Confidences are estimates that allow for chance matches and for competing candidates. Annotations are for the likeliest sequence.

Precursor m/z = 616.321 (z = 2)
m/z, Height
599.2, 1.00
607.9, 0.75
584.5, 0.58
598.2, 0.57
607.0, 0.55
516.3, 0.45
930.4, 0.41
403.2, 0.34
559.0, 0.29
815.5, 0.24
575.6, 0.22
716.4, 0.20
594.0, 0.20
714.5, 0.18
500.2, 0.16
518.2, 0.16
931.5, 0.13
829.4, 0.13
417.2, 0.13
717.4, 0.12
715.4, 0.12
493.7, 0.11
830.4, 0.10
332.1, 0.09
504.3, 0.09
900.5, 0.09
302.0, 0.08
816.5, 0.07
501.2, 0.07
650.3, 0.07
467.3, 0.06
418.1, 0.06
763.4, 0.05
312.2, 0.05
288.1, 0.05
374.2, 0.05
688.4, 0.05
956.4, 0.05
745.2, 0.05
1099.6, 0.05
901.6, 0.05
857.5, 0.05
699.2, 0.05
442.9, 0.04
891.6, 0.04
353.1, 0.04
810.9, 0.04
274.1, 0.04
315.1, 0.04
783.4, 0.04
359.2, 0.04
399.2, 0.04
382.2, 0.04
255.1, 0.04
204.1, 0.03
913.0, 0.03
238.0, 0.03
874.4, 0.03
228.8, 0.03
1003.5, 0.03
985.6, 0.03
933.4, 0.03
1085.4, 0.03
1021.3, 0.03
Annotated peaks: y2 +GK (204.1), y3 +Q (332.1), y4 +A (403.2), y5 +L (516.3), y7 +VV (714.5), y8 +T (815.5), y9 +D (930.4), b2 +[Acetyl]-MQ (302.0), b3 +D (417.2), b4 +T (518.2), b6 +VV (716.4), b7 +L (829.4), b8 +A (900.5), b10 +QG (1085.4), y3-NH3 (315.1), b4-H2O (500.2), b5-H2O (599.2), a2 (274.1), parent-H2O++ (607.0), b6 iso1 (717.4), y8 iso1 (816.5), b8 iso1 (901.6), y9 iso1 (931.5)
Best candidate: [Acetyl]-MQDTVVLAQGK
ID confidence: 80%
Close rivals: something else (confidence 20%)

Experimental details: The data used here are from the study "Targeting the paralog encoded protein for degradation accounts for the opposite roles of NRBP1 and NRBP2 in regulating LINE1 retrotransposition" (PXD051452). Source organism: Homo sapiens. The sample: strain: MCF-7; material: cells; extract: immunoprecipitate, in-gel trypsin digest. Enzymatic digestion was performed using trypsin. MS2 resolution: low (0.5 m/z tolerance).